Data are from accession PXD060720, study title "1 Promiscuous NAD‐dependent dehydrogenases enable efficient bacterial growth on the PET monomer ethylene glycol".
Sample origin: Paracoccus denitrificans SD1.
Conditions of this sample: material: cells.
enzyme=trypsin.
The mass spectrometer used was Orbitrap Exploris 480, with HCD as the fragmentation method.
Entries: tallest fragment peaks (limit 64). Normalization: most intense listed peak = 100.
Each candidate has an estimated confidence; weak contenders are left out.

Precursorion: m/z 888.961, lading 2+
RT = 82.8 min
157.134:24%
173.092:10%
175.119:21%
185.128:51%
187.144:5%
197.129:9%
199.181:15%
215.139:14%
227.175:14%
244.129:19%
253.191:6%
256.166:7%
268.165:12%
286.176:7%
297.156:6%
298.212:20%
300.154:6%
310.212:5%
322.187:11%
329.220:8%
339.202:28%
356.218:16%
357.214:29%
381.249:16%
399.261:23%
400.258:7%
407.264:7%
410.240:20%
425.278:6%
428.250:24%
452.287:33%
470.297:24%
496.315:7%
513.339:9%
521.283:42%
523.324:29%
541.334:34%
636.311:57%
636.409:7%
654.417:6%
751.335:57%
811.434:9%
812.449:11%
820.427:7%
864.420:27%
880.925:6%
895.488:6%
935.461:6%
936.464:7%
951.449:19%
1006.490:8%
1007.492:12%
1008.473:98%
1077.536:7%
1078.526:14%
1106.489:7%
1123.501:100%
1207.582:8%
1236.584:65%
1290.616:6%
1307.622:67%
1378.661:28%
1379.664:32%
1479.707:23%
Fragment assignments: y1 at 175.119, y2 at 322.187, y4 at 521.283, y5 at 636.311, y6 at 751.335, y7 at 864.420, y8 at 951.449, y9 at 1008.473, y10 at 1123.501, y11 at 1236.584, y12 at 1307.622, y13 at 1378.661, y14 at 1479.707, b2 at 185.128, b3 at 298.212, b4 at 399.261, b5 at 470.297, b6 at 541.334, b7 at 654.417, b4-H2O at 381.249, b5-H2O at 452.287, b6-H2O at 523.324, b7-H2O at 636.409, b10-H2O at 895.488, a2 at 157.134, a6 at 513.339, TA internal at 173.092, LT-CO internal at 187.144, LT-H2O internal at 197.129, LL-CO internal at 199.181, LT internal at 215.139, LL internal at 227.175, TAA internal at 244.129, AAL internal at 256.166, LTA-H2O internal at 268.165, LTA internal at 286.176, ALD internal at 300.154, LTAA internal at 357.214, y13 isotope at 1379.664
What it could be:
1. ALLTAALDGSLN(deam)DAQFR - almost certain, 99%
Modifications: deamidation on N12; Explained intensity: 81%; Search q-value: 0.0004; Order taken from the database: A1-L2, A14-Q15